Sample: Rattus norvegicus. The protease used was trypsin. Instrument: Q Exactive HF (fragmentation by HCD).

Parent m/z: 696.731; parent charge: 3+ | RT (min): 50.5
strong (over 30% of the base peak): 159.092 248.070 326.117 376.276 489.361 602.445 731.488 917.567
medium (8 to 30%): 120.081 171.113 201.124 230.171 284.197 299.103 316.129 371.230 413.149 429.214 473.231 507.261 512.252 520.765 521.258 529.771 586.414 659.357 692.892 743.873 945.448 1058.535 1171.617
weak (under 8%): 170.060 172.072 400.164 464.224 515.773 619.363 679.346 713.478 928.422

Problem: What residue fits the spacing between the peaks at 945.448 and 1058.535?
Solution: gap=113.087; residue=leucine or isoleucine (L/I); residue mass=113.084

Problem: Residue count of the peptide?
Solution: 14 amino acid residues.

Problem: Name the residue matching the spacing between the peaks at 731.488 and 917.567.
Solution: The spacing of 186.079 matches tryptophan (W), whose residue mass is 186.079.

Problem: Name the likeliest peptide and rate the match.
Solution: NGDGK[+229.1629]EDLIWEILK[+229.1629]
How sure: 0.99

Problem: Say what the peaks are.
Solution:
159.092 → imm. W
172.072 → b2
230.171 → tag ion
316.129 → int WE
376.276 → y1
429.214 → int IWE
464.224 → b7-H2O++
473.231 → b7++
489.361 → y2
520.765 → b8-H2O++
521.258 → b8-NH3++
529.771 → b8++
602.445 → y3
659.357 → int DGK[+229.1629]E
679.346 → b10++
713.478 → y4-H2O
731.488 → y4
743.873 → b11++
917.567 → y5
928.422 → b7-NH3
945.448 → b7
1058.535 → b8
1171.617 → b9

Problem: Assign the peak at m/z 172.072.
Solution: Peak at m/z 172.072, assigned b2: the first 2 residues (NG), charge 1+.

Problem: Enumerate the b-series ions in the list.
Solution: b2, b7, b8, b9, b10 and b11.

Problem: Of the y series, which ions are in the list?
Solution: y1, y2, y3, y4 and y5.

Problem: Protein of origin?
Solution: Serotransferrin (Tf, P12346), residues 274 to 287; number of other genes with the same peptide: 1.